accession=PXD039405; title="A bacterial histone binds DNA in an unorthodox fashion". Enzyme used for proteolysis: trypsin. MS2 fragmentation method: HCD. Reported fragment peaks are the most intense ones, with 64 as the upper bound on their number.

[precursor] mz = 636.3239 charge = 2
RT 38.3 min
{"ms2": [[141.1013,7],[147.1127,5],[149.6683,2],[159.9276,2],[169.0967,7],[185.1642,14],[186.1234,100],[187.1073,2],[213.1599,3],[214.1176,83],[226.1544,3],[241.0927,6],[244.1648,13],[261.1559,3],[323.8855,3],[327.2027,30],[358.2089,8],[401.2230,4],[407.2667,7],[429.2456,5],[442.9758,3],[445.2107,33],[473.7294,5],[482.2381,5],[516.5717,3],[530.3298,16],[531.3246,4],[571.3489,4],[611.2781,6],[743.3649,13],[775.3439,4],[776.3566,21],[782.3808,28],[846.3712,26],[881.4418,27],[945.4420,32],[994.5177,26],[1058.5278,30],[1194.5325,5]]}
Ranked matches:
  NVIVAM[Oxidation]QHTDK, probability 99%
Precursor mass error: -0.6 ppm
Intensity explained: 66%
Precursor neutral mass: 1270.633 Da
Interpreted peaks: 147.1127 y1+; 185.1642 int VI-CO; 186.1234 a2+; 213.1599 int VI; 214.1176 b2+; 327.2027 b3+; 482.2381 y4-H2O+; 611.2781 y5-NH3+; 775.3439 y6+; 782.3808 y7-CH4SO+; 846.3712 y7+; 881.4418 y8-CH4SO+; 945.4420 y8+; 1058.5278 y9+